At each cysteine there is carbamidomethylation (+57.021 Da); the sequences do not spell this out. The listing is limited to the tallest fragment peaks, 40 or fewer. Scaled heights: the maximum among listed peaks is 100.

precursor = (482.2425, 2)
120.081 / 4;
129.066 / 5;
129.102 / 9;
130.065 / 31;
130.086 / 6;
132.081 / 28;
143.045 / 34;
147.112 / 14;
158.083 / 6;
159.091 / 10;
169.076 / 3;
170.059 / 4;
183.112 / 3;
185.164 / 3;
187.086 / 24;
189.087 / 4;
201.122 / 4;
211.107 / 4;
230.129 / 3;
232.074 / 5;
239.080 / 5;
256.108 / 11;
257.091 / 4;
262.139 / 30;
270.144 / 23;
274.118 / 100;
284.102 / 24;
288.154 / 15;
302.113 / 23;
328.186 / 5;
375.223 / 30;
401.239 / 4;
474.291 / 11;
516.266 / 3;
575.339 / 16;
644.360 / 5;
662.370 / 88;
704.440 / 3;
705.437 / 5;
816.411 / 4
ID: DWSTVLDK
Certainty: 99%
Mods: none | Calculated monoisotopic mass: 962.4709 Da | Precursor error: -0.5 ppm | Explained intensity: 69% | Cleavages seen: 6 of 7 | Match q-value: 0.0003 | Protein: 4Fe-4S ferredoxin-type domain-containing protein (AXG93_496s1130, A0A176VQ89) | Location: 56-63 | Observed mass: 962.470 Da | Stretches of unproven order: D1-W2
Ion assignments:
129.102,y1-H2O
130.086,y1-NH3
147.112,y1
159.091,W immonium
183.112,internal-TV-H2O
189.087,internal-ST
201.122,internal-TV
262.139,y2
270.144,internal-STV-H2O
274.118,a2
284.102,b2-H2O
288.154,internal-STV
302.113,b2
328.186,internal-VLD
375.223,y3
401.239,internal-STVL
474.291,y4
575.339,y5
644.360,y6-H2O
662.370,y6

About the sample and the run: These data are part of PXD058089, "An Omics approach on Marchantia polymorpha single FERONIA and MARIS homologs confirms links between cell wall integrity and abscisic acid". This sample is of Marchantia polymorpha origin. Recorded for this sample: run type: fraction series; material: thallus with rhizoids; pooled conditions: Tak-1, Tak-2, Mpfer-1, Mpmri-1; extract: strong cation exchange fractionation; fraction: SCX fraction 6. The peptides result from digestion with trypsin. The fragmentation method was HCD, and the measurements were made on Q Exactive Plus.